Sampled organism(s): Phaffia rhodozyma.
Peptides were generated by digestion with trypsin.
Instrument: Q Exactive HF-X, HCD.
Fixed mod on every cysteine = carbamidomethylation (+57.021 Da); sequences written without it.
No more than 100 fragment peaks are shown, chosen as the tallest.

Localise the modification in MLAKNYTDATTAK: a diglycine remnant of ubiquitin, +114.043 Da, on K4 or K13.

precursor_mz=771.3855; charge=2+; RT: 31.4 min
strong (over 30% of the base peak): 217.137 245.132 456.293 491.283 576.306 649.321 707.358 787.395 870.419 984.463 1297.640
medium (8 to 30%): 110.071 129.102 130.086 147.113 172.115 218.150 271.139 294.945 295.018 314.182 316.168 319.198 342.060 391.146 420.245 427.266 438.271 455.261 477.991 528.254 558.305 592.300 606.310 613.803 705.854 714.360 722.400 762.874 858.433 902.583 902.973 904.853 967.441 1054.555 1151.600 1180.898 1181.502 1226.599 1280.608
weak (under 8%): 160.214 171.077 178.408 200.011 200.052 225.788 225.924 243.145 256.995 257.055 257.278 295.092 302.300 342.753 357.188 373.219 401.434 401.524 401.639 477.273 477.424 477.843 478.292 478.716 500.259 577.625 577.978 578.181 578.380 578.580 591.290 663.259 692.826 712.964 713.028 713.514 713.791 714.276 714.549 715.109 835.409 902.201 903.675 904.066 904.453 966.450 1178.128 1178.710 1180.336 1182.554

The ions y5 at 491.283, y7 at 707.358 and y8 at 870.419 fit K4 and not K13. K4 is the site: MLAK(gg)NYTDATTAK.

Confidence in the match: 99%
What each peak is: 129.102: y1-H2O, 130.086: y1-NH3, 147.113: y1, 217.137: a2, 218.150: y2, 245.132: b2, 314.182: int. AK(gg), 316.168: b3, 319.198: y3, 357.188: int. K(gg)N, 420.245: y4, 427.266: int. LAK(gg), 491.283: y5, 558.305: b4, 591.290: int. AK(gg)NY, 606.310: y6, 613.803: y10++, 649.321: y11++, 707.358: y7, 762.874: p-NH3++, 835.409: b6, 870.419: y8, 966.450: y9-H2O, 967.441: y9-NH3, 984.463: y9, 1226.599: y10, 1280.608: y11-NH3, 1297.640: y11